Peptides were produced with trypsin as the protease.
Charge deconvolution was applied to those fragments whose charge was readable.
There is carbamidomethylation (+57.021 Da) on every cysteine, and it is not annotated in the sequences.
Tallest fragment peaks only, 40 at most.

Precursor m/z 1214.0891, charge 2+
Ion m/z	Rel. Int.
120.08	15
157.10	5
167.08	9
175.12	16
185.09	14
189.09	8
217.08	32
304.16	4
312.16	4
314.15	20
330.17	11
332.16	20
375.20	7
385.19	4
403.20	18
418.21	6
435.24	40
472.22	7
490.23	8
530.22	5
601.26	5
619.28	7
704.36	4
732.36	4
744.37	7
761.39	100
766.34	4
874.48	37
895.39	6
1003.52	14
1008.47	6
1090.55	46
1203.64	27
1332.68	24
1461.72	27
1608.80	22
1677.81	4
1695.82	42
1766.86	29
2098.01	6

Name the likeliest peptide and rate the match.
* SELPSFASFEELSELPTQPYR, probability 99%

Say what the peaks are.
120.08 -> imm(F) | 157.10 -> internal-PS-CO | 167.08 -> internal-PS-H2O | 175.12 -> y1 | 185.09 -> internal-PS | 189.09 -> a2 | 217.08 -> b2 | 312.16 -> b3-H2O | 314.15 -> internal-PSF-H2O | 330.17 -> b3 | 332.16 -> internal-PSF | 403.20 -> internal-PSFA | 418.21 -> y3-NH3 | 435.24 -> y3 | 490.23 -> internal-TQPY | 704.36 -> a7 | 732.36 -> b7 | 744.37 -> y6-NH3 | 761.39 -> y6 | 874.48 -> y7 | 1003.52 -> y8 | 1090.55 -> y9 | 1203.64 -> y10 | 1332.68 -> y11 | 1461.72 -> y12 | 1608.80 -> y13 | 1677.81 -> y14-H2O | 1695.82 -> y14 | 1766.86 -> y15 | 2098.01 -> y18

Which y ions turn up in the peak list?
y1, y3, y6, y7, y8, y9, y10, y11, y12, y13, y14, y15 and y18.

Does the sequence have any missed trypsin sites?
There are none.

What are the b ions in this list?
b2, b3 and b7.

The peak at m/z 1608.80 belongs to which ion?
Ion y13 is the peak at m/z 1608.80: the last 13 residues (FEELSELPTQPYR), charge 1+.